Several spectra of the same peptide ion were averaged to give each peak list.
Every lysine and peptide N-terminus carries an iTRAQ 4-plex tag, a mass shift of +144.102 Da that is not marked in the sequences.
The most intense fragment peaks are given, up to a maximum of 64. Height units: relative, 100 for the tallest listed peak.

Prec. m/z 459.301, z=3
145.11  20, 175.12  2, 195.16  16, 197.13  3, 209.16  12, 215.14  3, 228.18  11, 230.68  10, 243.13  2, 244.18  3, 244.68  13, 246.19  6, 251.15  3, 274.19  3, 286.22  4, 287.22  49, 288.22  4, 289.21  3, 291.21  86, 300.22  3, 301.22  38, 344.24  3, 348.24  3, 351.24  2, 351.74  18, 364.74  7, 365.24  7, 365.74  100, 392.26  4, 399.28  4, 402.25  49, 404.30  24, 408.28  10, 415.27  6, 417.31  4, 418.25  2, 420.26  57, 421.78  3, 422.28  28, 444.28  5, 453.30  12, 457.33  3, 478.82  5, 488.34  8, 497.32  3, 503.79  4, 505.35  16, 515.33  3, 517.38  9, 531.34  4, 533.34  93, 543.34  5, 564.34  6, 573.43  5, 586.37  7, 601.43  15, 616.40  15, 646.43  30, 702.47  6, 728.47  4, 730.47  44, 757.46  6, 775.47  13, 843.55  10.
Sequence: KALEILEK [99%]
Matched intensity: 70% | Cleavages seen: 7 of 7
Interpreted peaks: 365.74 b(4)++; 533.34 y(3); 291.21 y(1); 420.26 y(2); 402.25 y(2)-H2O; 730.47 b(4); 301.22 b(3)++; 646.43 y(4); 422.28 b(5)++; 145.11 whole tag; 601.43 b(3); 244.68 b(2)++; 775.47 y(5); 453.30 parent-H2O+++; 209.16 b(1)++; 843.55 b(5); 488.34 b(2); 702.47 a(4); 757.46 y(5)-H2O; 478.82 b(6)++; 573.43 a(3); 543.34 b(7)++; 417.31 b(1); 215.14 internal LE-CO; 274.19 y(1)-NH3; 515.33 y(3)-H2O; 243.13 internal LE

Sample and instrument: Source organism: Plasmodium falciparum. Fragmentation type: HCD.